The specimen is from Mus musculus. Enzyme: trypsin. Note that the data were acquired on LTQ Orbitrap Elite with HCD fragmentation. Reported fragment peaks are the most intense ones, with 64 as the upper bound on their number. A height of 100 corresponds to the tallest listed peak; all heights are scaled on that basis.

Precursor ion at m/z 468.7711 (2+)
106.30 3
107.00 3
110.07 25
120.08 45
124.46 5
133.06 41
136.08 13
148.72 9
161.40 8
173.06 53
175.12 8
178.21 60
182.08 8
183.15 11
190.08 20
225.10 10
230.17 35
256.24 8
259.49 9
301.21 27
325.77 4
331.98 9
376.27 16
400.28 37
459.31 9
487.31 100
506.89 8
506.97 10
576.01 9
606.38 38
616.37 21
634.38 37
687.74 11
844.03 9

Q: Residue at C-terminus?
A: The residue is asparagine (N).

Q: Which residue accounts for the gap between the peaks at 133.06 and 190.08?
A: With a residue mass of 57.02, glycine (G) matches the gap of 57.02.

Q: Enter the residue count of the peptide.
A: The peptide is 7 residues long.

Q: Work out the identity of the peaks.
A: 120.08 Imm-F, 133.06 y1, 173.06 y2-NH3, 190.08 y2, 230.17 tag ion, 301.21 b1, 400.28 b2, 487.31 b3, 606.38 a4, 616.37 b4-H2O, 634.38 b4

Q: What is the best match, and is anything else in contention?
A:
* [+229.1629]-AVSFIGN	99%

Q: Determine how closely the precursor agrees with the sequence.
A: The m/z should be 468.7712 in theory, so the error is -0.3 ppm.